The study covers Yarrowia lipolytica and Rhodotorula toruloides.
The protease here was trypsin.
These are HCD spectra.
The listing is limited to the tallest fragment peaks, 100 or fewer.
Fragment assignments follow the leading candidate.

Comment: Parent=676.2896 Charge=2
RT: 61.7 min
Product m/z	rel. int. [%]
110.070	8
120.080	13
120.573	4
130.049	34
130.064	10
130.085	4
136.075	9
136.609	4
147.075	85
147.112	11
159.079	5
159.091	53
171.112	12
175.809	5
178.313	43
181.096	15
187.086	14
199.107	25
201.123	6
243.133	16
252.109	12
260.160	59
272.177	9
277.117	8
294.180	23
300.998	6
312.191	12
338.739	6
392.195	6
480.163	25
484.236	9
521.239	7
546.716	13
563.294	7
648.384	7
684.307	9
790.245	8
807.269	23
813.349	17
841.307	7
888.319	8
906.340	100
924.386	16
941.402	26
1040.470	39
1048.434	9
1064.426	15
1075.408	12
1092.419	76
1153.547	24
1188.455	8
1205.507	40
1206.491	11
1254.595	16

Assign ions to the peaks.
147.075: y1+ +Q
260.160: y2+ +L
252.109: b2+ +NH
480.163: b3+ +C[Nethylmaleimide]
807.269: b6+ +PDD
906.340: b7+ +V
1092.419: b8+ +W
546.716: b8++
1205.507: b9+ +L
130.049: y1-NH3+
243.133: y2-NH3+
790.245: b6-NH3+
888.319: b7-H2O+
1075.408: b8-NH3+
1064.426: a8+
110.070: imm(H)
159.091: imm(W)

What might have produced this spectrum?
NHC[Nethylmaleimide]PDDVWLQ
ID confidence: 99%
Also possible: none found

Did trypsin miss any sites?
No.

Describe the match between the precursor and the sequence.
The expected m/z is 676.2904, making the error -1.2 ppm.